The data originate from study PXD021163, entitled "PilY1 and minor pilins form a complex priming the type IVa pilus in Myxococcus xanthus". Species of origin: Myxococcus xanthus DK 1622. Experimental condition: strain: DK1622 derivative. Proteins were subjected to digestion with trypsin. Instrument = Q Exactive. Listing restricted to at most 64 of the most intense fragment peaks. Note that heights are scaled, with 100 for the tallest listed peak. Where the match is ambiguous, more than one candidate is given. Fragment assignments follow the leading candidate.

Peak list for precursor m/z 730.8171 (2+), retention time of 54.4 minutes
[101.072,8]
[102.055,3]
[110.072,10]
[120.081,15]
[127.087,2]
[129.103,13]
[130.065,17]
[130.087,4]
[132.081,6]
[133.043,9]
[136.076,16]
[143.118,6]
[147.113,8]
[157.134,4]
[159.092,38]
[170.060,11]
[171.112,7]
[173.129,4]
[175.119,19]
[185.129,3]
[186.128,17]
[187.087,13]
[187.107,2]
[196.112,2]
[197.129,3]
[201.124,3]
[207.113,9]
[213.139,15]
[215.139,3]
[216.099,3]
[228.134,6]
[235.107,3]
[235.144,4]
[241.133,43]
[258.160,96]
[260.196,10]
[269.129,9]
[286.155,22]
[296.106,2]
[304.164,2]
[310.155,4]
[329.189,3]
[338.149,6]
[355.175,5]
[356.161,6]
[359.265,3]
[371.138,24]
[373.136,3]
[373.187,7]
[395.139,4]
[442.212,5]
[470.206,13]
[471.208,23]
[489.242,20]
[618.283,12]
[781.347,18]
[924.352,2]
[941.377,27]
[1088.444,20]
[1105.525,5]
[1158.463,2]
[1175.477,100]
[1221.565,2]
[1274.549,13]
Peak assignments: y1 +R at 175.119, y2 +E at 304.164, y4 +GQ at 489.242, y5 +E at 618.283, y6 +Y at 781.347, y7 +C(cam) at 941.377, y8 +F at 1088.444, y9 +S at 1175.477, y10 +V at 1274.549, b2 +WV at 286.155, b3 +S at 373.187, y7-NH3 at 924.352, b3-H2O at 355.175, a2 at 258.160, internal-VS at 187.107, internal-SF-CO at 207.113, internal-SF at 235.107, internal-SFC(cam) at 395.139, immonium Q at 101.072, immonium E at 102.055, immonium F at 120.081, immonium C(cam) at 133.043, immonium Y at 136.076, immonium W at 159.092
Match: WVSFC(cam)YEGQER
Confidence in the match: confident, 99%
Close rivals: none in contention
PTMs: carbamidomethylation on C5 | Calculated monoisotopic mass: 1459.6190 Da | Intensity explained: 59% | Cleavages seen: 9 of 10 | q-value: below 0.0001 | Observed mass: 1459.620 Da